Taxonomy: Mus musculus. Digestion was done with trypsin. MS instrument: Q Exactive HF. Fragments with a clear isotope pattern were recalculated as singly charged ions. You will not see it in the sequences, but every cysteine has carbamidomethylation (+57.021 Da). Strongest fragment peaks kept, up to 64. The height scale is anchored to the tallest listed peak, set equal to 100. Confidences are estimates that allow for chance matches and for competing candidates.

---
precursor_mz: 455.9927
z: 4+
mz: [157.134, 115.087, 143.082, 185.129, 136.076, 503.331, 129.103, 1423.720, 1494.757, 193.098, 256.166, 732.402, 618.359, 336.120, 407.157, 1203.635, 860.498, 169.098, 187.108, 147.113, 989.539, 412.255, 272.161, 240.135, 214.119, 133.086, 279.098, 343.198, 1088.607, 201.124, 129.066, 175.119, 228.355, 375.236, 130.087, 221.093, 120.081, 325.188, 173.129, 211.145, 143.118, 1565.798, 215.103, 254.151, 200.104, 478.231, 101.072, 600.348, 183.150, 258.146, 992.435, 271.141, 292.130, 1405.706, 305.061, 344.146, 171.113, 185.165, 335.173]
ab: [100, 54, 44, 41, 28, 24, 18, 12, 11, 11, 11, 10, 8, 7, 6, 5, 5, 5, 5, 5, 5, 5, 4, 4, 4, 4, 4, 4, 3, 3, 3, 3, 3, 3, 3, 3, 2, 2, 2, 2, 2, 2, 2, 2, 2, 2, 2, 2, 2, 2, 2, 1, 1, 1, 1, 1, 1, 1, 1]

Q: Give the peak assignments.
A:
y1 +K 147.113
y4 +SRI 503.331
y5 +N(deam) 618.359
y6 +N 732.402
y7 +K 860.498
y8 +E 989.539
y9 +V 1088.607
y10 +D 1203.635
y12 +GY 1423.720
y13 +A 1494.757
y14 +A 1565.798
b2 +AL 185.129
b3 +A 256.166
y1-18 129.103
y1-17 130.087
y5-18 600.348
y12-18 1405.706
a2 157.134
int(AG-28) 101.072
int(AA-28) 115.087
int(AG) 129.066
int(AA) 143.082
int(DV-28) 187.108
int(GY-28) 193.098
int(AAG) 200.104
int(AAA) 214.119
int(DV) 215.103
int(GY) 221.093
int(EK-18) 240.135
int(EK) 258.146
int(AAAG) 271.141
int(YD) 279.098
int(AGY) 292.130
int(GYD) 336.120
int(DVE) 344.146
int(AGYD) 407.157
imm(Y) 136.076

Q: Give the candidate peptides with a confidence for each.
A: ALAAAGYDVEKNN(deam)SRIK
Reliability: 95%
Close rivals: -

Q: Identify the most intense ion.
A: At m/z 157.134: a2, corresponding to the first 2 residues (AL), charge 1+, minus CO.